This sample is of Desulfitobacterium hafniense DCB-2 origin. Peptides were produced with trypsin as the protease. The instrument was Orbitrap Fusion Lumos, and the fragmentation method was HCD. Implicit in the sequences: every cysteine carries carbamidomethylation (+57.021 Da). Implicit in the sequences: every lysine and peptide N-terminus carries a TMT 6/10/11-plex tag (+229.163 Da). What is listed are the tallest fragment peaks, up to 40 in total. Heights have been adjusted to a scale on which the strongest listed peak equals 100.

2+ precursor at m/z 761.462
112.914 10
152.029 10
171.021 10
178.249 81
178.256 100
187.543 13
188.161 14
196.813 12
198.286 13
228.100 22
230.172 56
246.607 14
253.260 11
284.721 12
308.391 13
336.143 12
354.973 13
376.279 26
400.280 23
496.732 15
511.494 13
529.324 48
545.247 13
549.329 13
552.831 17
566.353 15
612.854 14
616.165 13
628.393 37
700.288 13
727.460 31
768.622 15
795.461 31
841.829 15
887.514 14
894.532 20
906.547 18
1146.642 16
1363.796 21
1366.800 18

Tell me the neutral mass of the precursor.
1520.909 Da, from (m/z − 1.00728) × 2.

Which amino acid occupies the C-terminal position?
Lysine [K].

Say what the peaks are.
ion	m/z
y1	376.279
y2	566.353
y5	795.461
y6	894.532
b2	400.280
b3	529.324
b4	628.393
b5	727.460
b9	1146.642
y2-NH3	549.329
cleaved tag	230.172

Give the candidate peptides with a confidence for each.
GIEVVGTAW(+3.99)K
Confidence: good, 90%

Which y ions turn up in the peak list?
y1, y2, y5 and y6.

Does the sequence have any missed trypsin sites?
Zero.

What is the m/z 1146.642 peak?
Peak m/z 1146.642 -> b9: the first 9 residues (GIEVVGTAW), charge 1+.

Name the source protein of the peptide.
Corrinoid protein DSY3155 (DSY3155, Q24SP8), residues 46 to 55.